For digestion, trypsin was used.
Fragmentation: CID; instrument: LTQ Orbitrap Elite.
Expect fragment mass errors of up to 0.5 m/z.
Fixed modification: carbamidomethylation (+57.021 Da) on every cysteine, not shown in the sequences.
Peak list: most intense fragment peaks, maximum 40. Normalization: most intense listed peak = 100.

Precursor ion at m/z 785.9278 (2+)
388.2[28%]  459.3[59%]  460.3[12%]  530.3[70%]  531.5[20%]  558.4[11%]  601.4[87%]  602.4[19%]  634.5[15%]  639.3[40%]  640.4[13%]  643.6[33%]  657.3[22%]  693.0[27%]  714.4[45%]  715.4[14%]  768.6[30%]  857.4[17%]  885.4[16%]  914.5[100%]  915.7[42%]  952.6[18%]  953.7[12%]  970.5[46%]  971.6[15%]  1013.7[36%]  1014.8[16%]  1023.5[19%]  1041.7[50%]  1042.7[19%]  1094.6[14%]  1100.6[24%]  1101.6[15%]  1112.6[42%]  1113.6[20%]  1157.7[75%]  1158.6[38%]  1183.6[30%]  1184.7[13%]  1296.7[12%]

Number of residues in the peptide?
16 residues long.

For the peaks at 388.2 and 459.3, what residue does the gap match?
The peaks are 71.1 apart, matching alanine (A) with residue mass 71.0.

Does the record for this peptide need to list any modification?
No, none to report.

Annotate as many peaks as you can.
388.2 (y3 +LQK), 459.3 (y4 +A), 530.3 (y5 +A), 601.4 (y6 +A), 714.4 (y7 +L), 914.5 (y9 +EA), 1013.7 (y10 +V), 1100.6 (y11 +S), 1157.7 (y12 +G), 643.6 (y13(2+) +Q), 693.0 (y14(2+) +V), 558.4 (b6), 657.3 (b7 +V), 857.4 (b9 +EA), 970.5 (b10 +L), 1112.6 (b12 +AA), 1183.6 (b13 +A), 1296.7 (b14 +L), 634.5 (y13-H2O(2+)), 639.3 (b7-H2O), 952.6 (b10-H2O), 1023.5 (b11-H2O), 1094.6 (b12-H2O), 460.3 (y4 iso1), 602.4 (y6 iso1), 715.4 (y7 iso1), 915.7 (y9 iso1), 953.7 (b10-H2O iso1), 971.6 (b10 iso1), 1014.8 (y10 iso1), 1101.6 (y11 iso1), 1113.6 (b12 iso1), 1158.6 (y12 iso1), 1184.7 (b13 iso1)

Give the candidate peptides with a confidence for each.
1. ADVQGSVEALAAALQK (0.99)

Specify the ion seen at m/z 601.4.
At m/z 601.4 the ion is y6, which denotes the last 6 residues (AAALQK), charge 1+.

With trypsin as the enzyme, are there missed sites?
Missed sites: 0.

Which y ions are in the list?
y3, y4, y5, y6, y7, y9, y10, y11, y12, y13 and y14.